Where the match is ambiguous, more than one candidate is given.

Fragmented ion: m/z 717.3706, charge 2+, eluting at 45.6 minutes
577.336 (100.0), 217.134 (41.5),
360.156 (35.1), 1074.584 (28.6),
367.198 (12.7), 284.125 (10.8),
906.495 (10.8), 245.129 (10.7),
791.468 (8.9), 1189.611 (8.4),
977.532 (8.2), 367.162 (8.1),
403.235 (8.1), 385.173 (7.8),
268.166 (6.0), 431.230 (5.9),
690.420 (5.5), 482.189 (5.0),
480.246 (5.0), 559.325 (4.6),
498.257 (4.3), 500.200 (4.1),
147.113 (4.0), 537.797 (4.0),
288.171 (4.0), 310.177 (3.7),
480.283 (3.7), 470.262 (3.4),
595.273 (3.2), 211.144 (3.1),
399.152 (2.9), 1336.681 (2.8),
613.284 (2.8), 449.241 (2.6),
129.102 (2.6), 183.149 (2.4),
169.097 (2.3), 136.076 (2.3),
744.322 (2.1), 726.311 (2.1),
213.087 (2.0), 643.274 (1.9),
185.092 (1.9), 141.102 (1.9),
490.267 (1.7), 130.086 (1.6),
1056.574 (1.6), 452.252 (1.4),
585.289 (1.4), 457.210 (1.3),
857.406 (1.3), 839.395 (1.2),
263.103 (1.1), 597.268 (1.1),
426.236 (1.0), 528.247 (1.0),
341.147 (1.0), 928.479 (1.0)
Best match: PFDPADTIPLGYK (prob. 99%)
Error: +2.0 ppm; Bonds covered: 12 of 12; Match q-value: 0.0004; Source protein: T9SS type A sorting domain-containing protein (Fjoh_3108, A5FF99); Protein's organism: Flavobacterium johnsoniae; Neutral mass: 1432.727 Da; Cleavage: one end was not made by the enzyme
What each peak is: 147.113 y1, 310.177 y2, 367.198 y3, 480.283 y4, 577.336 y5, 690.420 y6, 791.468 y7, 906.495 y8, 977.532 y9, 1074.584 y10, 537.797 y10²⁺, 1189.611 y11, 1336.681 y12, 245.129 b2, 360.156 b3, 457.210 b4, 528.247 b5, 643.274 b6, 744.322 b7, 857.406 b8, 129.102 y1-H2O, 130.086 y1-NH3, 1056.574 y10-H2O, 726.311 b7-H2O, 839.395 b8-H2O, 217.134 a2, 141.102 PA-CO internal, 169.097 PA internal, 183.149 IP-CO internal, 185.092 DP-CO internal, 211.144 IP internal, 213.087 DP internal, 263.103 FD internal, 268.166 PLG internal, 284.125 DPA internal, 385.173 PADT internal, 399.152 DPAD internal, 431.230 PLGY internal, 498.257 PADTI internal, 136.076 Y immonium

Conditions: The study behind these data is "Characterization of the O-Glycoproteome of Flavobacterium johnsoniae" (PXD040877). Species: Flavobacterium johnsoniae UW101. The proteins were cleaved with trypsin. Acquisition was done on Orbitrap Fusion Lumos.